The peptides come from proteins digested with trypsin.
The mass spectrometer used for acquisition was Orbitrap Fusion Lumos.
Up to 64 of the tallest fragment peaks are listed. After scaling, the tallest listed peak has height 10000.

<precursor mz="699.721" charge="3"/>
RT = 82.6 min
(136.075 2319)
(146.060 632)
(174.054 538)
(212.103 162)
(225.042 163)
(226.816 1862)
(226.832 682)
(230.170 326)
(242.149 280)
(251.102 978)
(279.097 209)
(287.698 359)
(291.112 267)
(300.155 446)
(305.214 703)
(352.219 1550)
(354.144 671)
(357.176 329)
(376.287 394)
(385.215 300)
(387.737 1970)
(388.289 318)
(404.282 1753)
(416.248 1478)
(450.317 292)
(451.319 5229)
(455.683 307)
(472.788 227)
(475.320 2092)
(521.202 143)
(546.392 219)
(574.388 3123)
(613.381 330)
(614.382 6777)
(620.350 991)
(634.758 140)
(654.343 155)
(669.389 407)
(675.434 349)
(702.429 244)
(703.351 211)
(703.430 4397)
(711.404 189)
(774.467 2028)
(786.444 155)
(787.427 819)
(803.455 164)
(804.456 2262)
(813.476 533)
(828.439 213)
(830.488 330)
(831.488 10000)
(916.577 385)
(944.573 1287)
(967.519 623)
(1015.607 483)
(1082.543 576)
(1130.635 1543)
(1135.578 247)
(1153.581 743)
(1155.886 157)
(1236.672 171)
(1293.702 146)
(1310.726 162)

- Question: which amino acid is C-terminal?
  The residue is lysine (K).

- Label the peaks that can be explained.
  451.319 is y1 +K[TMTpro]; 614.382 is y2 +Y; 804.456 is y3 +W[Trp->Kynurenin]; 967.519 is y4 +Y; 1082.543 is y5 +D; 1153.581 is y6 +A; 404.282 is b1 +[TMTpro]-V; 475.320 is b2 +A; 574.388 is b3 +V; 703.430 is b4 +E; 774.467 is b5 +A; 831.488 is b6 +G; 944.573 is b7 +I; 1015.607 is b8 +A; 1130.635 is b9 +D; 1293.702 is b10 +Y; 786.444 is y3-H2O; 787.427 is y3-NH3; 1135.578 is y6-H2O; 813.476 is b6-H2O; 376.287 is a1; 546.392 is a3; 675.434 is a4; 916.577 is a7; 242.149 is internal AGI; 251.102 is internal DY-CO; 279.097 is internal DY; 300.155 is internal AVE; 354.144 is internal YW[Trp->Kynurenin]; 357.176 is internal VEAG; 136.075 is imm. Y; 305.214 is cleaved tag

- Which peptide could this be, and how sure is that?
  [TMTpro]-VAVEAGIADYW[Trp->Kynurenin]YK[TMTpro] [90%]